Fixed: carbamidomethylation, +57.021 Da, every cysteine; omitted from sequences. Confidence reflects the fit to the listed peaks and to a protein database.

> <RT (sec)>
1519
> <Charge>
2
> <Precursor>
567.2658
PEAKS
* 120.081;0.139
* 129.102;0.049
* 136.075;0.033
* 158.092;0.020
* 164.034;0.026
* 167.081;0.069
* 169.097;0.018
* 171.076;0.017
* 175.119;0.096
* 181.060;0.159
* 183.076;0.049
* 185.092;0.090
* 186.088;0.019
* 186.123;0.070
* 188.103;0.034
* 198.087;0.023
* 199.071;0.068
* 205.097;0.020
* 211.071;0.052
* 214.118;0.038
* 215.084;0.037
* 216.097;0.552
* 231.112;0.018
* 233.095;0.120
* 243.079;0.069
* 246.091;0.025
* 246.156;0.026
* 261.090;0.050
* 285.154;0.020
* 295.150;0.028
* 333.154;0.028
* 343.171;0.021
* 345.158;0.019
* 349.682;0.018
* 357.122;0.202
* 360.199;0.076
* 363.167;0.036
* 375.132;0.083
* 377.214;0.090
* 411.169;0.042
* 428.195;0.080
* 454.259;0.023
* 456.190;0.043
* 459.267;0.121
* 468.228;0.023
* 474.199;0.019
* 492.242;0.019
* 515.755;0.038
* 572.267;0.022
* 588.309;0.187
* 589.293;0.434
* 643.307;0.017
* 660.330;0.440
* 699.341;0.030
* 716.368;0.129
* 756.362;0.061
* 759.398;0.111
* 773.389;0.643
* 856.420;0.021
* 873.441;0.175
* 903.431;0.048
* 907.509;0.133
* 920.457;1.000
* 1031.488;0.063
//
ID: EMNVAPDTTR
Match probability: 99%
Modified residues: none
Chemical formula: C45H76N14O18S
Mass error: -1.1 ppm
Cleavages seen: 7 of 9
Protein match: Fibronectin (fn1b, A0A8C4NUH6)
Location: 1857-1866
Taxon: Dicentrarchus labrax
Annotation: 158.092 y1-NH3; 175.119 y1; 233.095 a2; 243.079 b2-H2O; 261.090 b2; 285.154 int(NVA); 295.150 y5^2; 345.158 int(MNV); 357.122 b3-H2O; 375.132 b3; 377.214 y3; 456.190 b4-H2O; 474.199 b4; 492.242 y4; 572.267 y5-NH3; 589.293 y5; 643.307 y6-NH3; 660.330 y6; 759.398 y7; 856.420 y8-NH3; 873.441 y8

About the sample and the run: This sample is of Dicentrarchus labrax origin. Conditions of this sample: material: blood serum. Digestion: trypsin. Instrument = Orbitrap Exploris 480.